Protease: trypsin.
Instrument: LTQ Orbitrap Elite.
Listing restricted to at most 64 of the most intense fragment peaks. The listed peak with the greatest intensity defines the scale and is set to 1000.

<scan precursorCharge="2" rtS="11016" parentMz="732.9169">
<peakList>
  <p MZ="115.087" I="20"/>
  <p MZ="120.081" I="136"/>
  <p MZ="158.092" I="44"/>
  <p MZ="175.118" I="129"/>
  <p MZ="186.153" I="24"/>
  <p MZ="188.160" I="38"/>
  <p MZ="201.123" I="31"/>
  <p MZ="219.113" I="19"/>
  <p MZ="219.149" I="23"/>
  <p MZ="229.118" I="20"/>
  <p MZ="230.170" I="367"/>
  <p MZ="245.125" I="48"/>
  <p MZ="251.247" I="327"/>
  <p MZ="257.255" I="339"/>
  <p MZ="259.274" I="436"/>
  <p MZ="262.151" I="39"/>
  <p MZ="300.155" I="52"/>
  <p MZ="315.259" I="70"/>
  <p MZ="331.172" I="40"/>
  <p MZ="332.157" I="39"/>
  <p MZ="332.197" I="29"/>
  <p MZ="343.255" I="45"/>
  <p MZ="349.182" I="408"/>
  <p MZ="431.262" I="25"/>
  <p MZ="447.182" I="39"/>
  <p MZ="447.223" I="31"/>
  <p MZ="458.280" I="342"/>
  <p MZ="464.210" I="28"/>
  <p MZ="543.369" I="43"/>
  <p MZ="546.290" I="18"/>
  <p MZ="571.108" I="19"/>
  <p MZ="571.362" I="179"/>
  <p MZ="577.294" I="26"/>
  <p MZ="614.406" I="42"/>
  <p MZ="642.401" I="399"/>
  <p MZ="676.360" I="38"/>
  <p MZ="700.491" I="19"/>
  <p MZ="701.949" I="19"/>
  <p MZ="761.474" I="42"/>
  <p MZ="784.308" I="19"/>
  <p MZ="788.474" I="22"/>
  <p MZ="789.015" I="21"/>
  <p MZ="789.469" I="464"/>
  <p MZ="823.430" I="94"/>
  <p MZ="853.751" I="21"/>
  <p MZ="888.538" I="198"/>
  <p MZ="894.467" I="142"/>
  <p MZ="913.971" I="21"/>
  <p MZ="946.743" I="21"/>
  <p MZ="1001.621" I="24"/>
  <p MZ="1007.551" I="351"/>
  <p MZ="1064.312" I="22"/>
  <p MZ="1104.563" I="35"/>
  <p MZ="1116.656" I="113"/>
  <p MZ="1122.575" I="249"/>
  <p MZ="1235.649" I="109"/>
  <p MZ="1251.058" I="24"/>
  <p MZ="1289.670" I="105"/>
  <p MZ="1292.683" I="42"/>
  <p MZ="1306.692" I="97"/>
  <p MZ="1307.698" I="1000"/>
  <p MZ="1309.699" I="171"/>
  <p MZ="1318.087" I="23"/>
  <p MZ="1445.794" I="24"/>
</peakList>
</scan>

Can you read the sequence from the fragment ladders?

Precursor: m/z 732.9169; charge: 2+; neutral mass: 1463.819 Da.

We read the y series from the C-terminus, starting from water plus a proton (19.018):
y1 175.118: +156.100 = R
y2 262.151: +87.033 = S
y3 349.182: +87.031 = S
y4 464.210: +115.028 = D
y5 577.294: +113.084 = L/I
y6 676.360: +99.066 = V
y7 823.430: +147.070 = F
y8 894.467: +71.037 = A
y9 1007.551: +113.084 = L/I
y10 1122.575: +115.024 = D
Interval from the last y ion to the full peptide (MH+): 342.25 = L/I with the terminal +229.16

From the N-terminus, the b series, with one proton (1.007) as its origin:
b1 343.255: +342.248 = L/I with the terminal +229.16
b2 458.280: +115.025 = D
b3 571.362: +113.082 = L/I
b4 642.401: +71.039 = A
b5 789.469: +147.068 = F
b6 888.538: +99.069 = V
b7 1001.621: +113.083 = L/I
b8 1116.656: +115.035 = D
What remains between the final b ion and the whole peptide (MH+, less water)? 330.16 = residues not identified by this step

Calculated mass 1463.819 Da; matched peptide (+229.16)-IDLAFVIDSSR. These steps cannot tell L from I.

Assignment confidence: almost certain
Labelled peaks: 789.469 b5+; 349.182 y3+; 642.401 b4+; 230.170 whole tag; 1007.551 y9+; 458.280 b2+; 1122.575 y10+; 888.538 b6+; 571.362 b3+; 894.467 y8+; 120.081 imm F; 175.118 y1+; 1116.656 b8+; 823.430 y7+; 315.259 a1+; 300.155 internal DLA; 245.125 y2-NH3+; 343.255 b1+; 158.092 y1-NH3+; 543.369 a3+; 614.406 a4+; 761.474 a5+; 331.172 y3-H2O+; 262.151 y2+; 332.157 y3-NH3+; 447.182 y4-NH3+; 676.360 y6+; 1104.563 y10-H2O+; 201.123 internal DL-CO; 447.223 internal DLAF; 332.197 internal LAF; 464.210 y4+; 577.294 y5+; 431.262 internal LAFV; 1001.621 b7+; 229.118 internal DL; 219.113 internal AF